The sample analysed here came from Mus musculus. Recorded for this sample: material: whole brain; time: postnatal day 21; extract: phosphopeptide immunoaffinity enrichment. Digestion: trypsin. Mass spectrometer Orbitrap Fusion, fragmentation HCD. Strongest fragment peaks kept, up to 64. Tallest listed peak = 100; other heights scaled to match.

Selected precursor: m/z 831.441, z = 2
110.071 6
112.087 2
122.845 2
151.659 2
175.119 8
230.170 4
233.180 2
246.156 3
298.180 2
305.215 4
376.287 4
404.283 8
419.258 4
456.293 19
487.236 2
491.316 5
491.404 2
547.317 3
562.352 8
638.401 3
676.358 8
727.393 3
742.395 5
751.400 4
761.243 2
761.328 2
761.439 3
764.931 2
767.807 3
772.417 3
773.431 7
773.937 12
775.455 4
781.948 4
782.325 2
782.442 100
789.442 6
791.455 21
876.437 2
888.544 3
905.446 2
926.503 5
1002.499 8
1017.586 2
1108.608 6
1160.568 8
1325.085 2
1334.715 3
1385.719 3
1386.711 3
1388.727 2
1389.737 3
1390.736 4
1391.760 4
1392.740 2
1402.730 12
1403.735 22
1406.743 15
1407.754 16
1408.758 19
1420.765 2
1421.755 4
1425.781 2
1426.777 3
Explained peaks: 175.119 y1, 246.156 y2, 456.293 y4, 419.258 b1, 547.317 b2, 676.358 b3, 789.442 b4, 926.503 b5, 638.401 y6-H3PO4, 775.455 y7-H3PO4, 888.544 y8-H3PO4, 1017.586 y9-H3PO4, 772.417 b4-NH3, 1108.608 b7-H3PO4, 110.071 immonium H, 112.087 immonium R-NH3, 305.215 intact tag
ID: [TMTpro]-NQEIHLS[Phospho]PIAR 99%
Molecular formula: C63[13C]7H118N19[15N]2O23P; Intensity explained: 20%; Organism: Mus musculus; Neutral mass: 1660.867 Da; Order not fixed by the main ion series: L6-S7, P8-I9